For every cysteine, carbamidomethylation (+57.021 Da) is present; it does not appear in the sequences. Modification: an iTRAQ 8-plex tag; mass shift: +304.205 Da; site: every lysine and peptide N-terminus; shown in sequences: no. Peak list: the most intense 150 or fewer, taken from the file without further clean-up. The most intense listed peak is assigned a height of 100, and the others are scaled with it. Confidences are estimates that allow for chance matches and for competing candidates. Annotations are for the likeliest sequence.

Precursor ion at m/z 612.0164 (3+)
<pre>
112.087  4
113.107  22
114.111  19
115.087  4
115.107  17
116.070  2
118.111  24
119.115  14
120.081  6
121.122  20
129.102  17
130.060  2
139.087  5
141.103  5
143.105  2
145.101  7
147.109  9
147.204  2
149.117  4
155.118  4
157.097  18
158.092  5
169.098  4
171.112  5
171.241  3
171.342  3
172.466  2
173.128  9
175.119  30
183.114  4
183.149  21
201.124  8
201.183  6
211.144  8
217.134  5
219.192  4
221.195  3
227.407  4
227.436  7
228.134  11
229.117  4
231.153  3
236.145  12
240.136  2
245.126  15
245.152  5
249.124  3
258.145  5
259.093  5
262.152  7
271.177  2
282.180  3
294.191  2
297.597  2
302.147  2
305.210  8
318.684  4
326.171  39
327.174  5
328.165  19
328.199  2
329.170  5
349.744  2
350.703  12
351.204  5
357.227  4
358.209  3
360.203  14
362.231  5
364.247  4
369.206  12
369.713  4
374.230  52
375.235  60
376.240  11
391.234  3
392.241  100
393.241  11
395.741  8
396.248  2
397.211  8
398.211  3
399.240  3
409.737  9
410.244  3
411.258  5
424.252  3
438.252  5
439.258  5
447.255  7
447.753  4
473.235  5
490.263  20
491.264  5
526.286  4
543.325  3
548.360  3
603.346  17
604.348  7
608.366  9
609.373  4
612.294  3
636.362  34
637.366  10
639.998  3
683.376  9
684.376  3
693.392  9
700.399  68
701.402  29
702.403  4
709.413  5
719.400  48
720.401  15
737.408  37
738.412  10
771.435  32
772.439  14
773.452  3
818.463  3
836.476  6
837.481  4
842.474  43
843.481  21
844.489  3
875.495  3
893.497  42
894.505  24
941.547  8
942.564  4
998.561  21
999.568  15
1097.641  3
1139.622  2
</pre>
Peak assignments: 175.12: y1+, 262.15: y2+, 375.24: y3+, 490.26: y4+, 603.35: y5+, 700.40: y6+, 350.70: y6++, 771.44: y7+, 842.47: y8+, 941.55: y9+, 998.56: y10+, 1097.64: y11+, 392.24: b1+, 636.36: b3+, 737.41: b4+, 836.48: b5+, 893.50: b6+, 158.09: y1-NH3+, 245.13: y2-NH3+, 357.23: y3-H2O+, 358.21: y3-NH3+, 473.24: y4-NH3+, 683.38: y6-NH3+, 719.40: b4-H2O+, 818.46: b5-H2O+, 875.50: b6-H2O+, 364.25: a1+, 608.37: a3+, 129.10: int. VG-CO, 141.10: int. AP-CO, 157.10: int. VG, 169.10: int. AP, 171.11: int. VA, 173.13: int. TV-CO, 183.11: int. TV-H2O, 183.15: int. PL-CO, 201.12: int. TV, 211.14: int. PL, 228.13: int. GVA, 229.12: int. LD, 240.14: int. AAP, 249.12: int. FT, 258.15: int. TVG, 282.18: int. APL, 326.17: int. PLD, 397.21: int. APLD, 439.26: int. PLDL, 526.29: int. PLDLS, 112.09: immonium R-NH3, 305.21: tag ion, 113.11: reporter ion, 114.11: reporter ion, 115.11: reporter ion, 118.11: reporter ion, 119.12: reporter ion, 121.12: reporter ion, 327.17: int. PLD isotope, 351.20: y6++ isotope, 376.24: y3+ isotope, 393.24: b1+ isotope, 398.21: int. APLD isotope, 491.26: y4+ isotope, 604.35: y5+ isotope, 609.37: a3+ isotope, 637.37: b3+ isotope, 684.38: y6-NH3+ isotope, 701.40: y6+ isotope, 702.40: y6+ 2nd isotope, 720.40: b4-H2O+ isotope, 738.41: b4+ isotope, 772.44: y7+ isotope, 837.48: b5+ isotope, 843.48: y8+ isotope, 844.49: y8+ 2nd isotope, 894.51: b6+ isotope, 999.57: y10+ isotope
Putative IDs:
1. SPFTVGVAAPLDLSR (99%)
Theoretical neutral mass: 1833.0303 Da
Precursor error: -1.6 ppm
Backbone bonds with an ion: 13 of 14
Source protein: Filamin B (FLNB, A0A452ETD8)
Location: 932-946
Organism: Capra hircus
Precursor neutral mass: 1833.027 Da
Order taken from the database: P2-F3

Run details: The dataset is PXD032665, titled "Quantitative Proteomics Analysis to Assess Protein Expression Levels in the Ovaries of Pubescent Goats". Species: Capra hircus. The sample: strain: Anhui white goat; material: ovary; itraq mix: prepubertal and pubertal ovaries. Cleaved with trypsin. Acquisition instrument: Q Exactive HF.